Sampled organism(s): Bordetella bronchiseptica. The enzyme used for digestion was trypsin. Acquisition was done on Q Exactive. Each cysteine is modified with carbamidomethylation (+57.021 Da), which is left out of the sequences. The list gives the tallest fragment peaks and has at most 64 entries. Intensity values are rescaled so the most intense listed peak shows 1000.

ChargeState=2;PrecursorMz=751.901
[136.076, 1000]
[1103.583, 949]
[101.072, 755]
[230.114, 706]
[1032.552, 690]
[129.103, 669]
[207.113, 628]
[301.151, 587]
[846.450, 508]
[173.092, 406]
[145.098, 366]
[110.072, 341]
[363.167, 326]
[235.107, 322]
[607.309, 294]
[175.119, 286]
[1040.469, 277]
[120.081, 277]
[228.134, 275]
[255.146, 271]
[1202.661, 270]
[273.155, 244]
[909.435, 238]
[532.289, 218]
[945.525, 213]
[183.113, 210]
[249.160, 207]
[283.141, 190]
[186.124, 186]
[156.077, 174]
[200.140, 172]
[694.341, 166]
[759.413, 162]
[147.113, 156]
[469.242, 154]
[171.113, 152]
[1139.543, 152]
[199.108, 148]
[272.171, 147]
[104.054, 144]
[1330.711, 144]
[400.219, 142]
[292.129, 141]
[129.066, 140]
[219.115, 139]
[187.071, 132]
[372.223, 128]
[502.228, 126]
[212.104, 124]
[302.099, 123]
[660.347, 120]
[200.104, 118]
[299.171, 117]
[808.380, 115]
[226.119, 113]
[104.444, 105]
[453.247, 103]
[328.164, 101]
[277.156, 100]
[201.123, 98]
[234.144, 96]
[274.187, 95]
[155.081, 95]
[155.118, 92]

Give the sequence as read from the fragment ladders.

The 2+ precursor ion, m/z 751.901, has neutral mass 1501.787 Da.

Beginning at water plus a proton (19.018), read the y ions from the C-terminus:
y1 175.119: +156.101 = R
y2 272.171: +97.052 = P
y4 532.289: +260.118 = a mass that would fit L/I + M(+15.99), or P + Y
y5 660.347: +128.058 = Q
y6 759.413: +99.066 = V
y7 846.450: +87.037 = S
y8 945.525: +99.075 = V
y9 1032.552: +87.027 = S
y10 1103.583: +71.031 = A
y11 1202.661: +99.078 = V
y(n) 1330.711: +128.050 = a mass that would fit Q, or A + G
MH+ - last y ion: 172.08 = a mass that would fit A + T

The b ions, taken from the N-terminus, build up from a proton (1.007):
b2 173.092: +172.085 = a mass that would fit A + T
b3 230.114: +57.022 = G
b4 301.151: +71.037 = A
b5 400.219: +99.068 = V

Together the steps give <172.085>GAVASVSVQ<260.118>PR, with each open stretch written as its mass.

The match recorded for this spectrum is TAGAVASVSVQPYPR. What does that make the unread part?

Gap 172.085 -> TA (172.085)
Gap 260.118 -> PY (260.116)
The whole peptide comes to 1501.789 Da, against 1501.787 measured.

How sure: secure
Interpreted peaks:
Y immonium 136.076
y10 1103.583
Q immonium 101.072
b3 230.114
y9 1032.552
b4 301.151
y7 846.450
b2 173.092
a2 145.098
y1 175.119
int. VQ 228.134
y2-NH3 255.146
y11 1202.661
a4 273.155
y4 532.289
y8 945.525
b4-H2O 283.141
int. VQ-CO 200.140
y6 759.413
int. AV 171.113
y2 272.171
y13 1330.711
b5 400.219
int. AG 129.066
a5 372.223
b3-H2O 212.104
y5 660.347
int. AGA 200.104
int. AGAV 299.171
int. QP 226.119
b6-H2O 453.247
b2-H2O 155.081